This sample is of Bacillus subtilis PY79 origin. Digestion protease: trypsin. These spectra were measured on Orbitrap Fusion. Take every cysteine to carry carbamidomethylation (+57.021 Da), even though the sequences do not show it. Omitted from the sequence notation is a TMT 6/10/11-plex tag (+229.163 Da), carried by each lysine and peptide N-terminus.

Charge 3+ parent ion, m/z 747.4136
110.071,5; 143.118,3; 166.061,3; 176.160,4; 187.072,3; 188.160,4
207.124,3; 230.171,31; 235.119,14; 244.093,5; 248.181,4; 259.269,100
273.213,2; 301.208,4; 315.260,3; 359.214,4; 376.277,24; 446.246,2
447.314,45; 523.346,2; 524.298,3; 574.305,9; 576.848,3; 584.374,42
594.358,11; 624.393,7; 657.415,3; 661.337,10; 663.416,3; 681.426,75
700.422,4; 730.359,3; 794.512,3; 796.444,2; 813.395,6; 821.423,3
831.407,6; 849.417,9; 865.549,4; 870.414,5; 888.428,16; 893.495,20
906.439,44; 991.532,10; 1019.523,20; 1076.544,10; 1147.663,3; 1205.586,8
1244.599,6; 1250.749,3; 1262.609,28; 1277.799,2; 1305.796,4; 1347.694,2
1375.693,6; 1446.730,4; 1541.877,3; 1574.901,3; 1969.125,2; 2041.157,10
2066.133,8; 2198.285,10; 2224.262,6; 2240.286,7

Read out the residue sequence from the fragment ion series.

From precursor m/z 747.4136 and charge 3+, the neutral mass comes to 2239.219 Da.

For the y series, read from the C-terminus and start from water plus a proton (19.018):
y1 376.277: +357.259 = K(+229.16)
y2 447.314: +71.037 = A
y3 584.374: +137.060 = H
y4 681.426: +97.052 = P
y5 794.512: +113.086 = L/I
y6 865.549: +71.037 = A
Step from the last y ion to MH+: 1374.68 = unidentified residues

b series (read from the N-terminus; start 1.007, a proton):
b1 359.214: +358.207 = E with the terminal +229.16
b2 446.246: +87.032 = S
b3 574.305: +128.059 = Q
b4 661.337: +87.032 = S
b6 849.417: +188.080 = perhaps G + M, or S + T (order unknown)
b7 906.439: +57.022 = G
b8 1019.523: +113.084 = L/I
b9 1076.544: +57.021 = G
b10 1205.586: +129.042 = E
b11 1262.609: +57.023 = G
b12 1375.693: +113.084 = L/I
b13 1446.730: +71.037 = A

Combined: ESQS[188.080 Da]GLGEGLALPHAK. These steps give only the mass of each gap. L is written for L/I.

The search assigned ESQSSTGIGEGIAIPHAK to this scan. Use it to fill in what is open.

188.080 = ST (calculated 188.080)
The peptide's calculated mass is 2239.221 Da.

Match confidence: firm
Labelled peaks: {"376.277": "y(1)", "447.314": "y(2)", "584.374": "y(3)", "681.426": "y(4)", "794.512": "y(5)", "865.549": "y(6)", "359.214": "b(1)", "446.246": "b(2)", "574.305": "b(3)", "661.337": "b(4)", "849.417": "b(6)", "906.439": "b(7)", "1019.523": "b(8)", "1076.544": "b(9)", "1205.586": "b(10)", "1262.609": "b(11)", "1375.693": "b(12)", "1446.730": "b(13)", "663.416": "y(4)-H2O", "1147.663": "y(9)-NH3", "730.359": "b(5)-H2O", "831.407": "b(6)-H2O", "888.428": "b(7)-H2O", "1244.599": "b(11)-H2O", "821.423": "a(6)", "991.532": "a(8)", "1347.694": "a(12)", "187.072": "internal-GE", "207.124": "internal-PH-CO", "235.119": "internal-PH", "244.093": "internal-GEG", "110.071": "imm(H)", "230.171": "cleaved tag"}